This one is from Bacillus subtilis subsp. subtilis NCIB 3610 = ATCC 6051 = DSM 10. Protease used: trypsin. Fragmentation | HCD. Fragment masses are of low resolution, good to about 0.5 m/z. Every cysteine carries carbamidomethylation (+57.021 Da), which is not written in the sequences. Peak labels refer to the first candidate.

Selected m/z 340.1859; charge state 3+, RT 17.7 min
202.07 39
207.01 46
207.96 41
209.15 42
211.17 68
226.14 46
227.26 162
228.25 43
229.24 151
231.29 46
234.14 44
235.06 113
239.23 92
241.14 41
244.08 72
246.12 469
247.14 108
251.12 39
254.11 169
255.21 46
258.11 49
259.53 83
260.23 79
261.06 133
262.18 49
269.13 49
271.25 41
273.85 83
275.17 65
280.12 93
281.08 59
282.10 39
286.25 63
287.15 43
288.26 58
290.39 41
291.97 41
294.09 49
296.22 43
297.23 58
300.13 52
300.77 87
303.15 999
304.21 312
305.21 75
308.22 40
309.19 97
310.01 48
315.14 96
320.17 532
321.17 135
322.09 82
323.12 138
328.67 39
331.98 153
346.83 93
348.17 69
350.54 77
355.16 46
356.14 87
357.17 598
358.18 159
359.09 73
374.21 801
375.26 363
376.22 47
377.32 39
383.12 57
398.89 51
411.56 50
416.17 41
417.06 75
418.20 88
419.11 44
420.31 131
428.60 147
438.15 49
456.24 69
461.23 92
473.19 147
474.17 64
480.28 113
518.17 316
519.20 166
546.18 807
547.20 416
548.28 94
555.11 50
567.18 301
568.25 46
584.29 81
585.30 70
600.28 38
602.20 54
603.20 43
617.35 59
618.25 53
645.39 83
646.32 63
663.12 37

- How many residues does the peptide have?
  8 residues.

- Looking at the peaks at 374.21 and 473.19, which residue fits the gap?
  A gap of 98.98 fits valine (V), residue mass 99.07.

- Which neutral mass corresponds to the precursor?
  With 1.00728 as the proton mass, (m/z − 1.00728) × 3 = 1017.536 Da.

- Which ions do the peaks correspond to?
  m/z 246.12: y(2) +AR
m/z 374.21: y(3) +Q
m/z 473.19: y(4) +V
m/z 320.17: b(2) +YR
m/z 546.18: b(4) +PE
m/z 273.85: b(4) 2+
m/z 645.39: b(5) +V
m/z 323.12: b(5) 2+
m/z 356.14: y(3)-H2O
m/z 357.17: y(3)-NH3
m/z 303.15: b(2)-NH3
m/z 358.18: y(3)-NH3 iso1
m/z 474.17: y(4) iso1

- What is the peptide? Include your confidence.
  {"YRPEVQAR": "almost certain"}

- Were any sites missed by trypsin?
  None.

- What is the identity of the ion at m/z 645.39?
  That's b(5) at m/z 645.39, in other words the first 5 residues (YRPEV), charge 1+.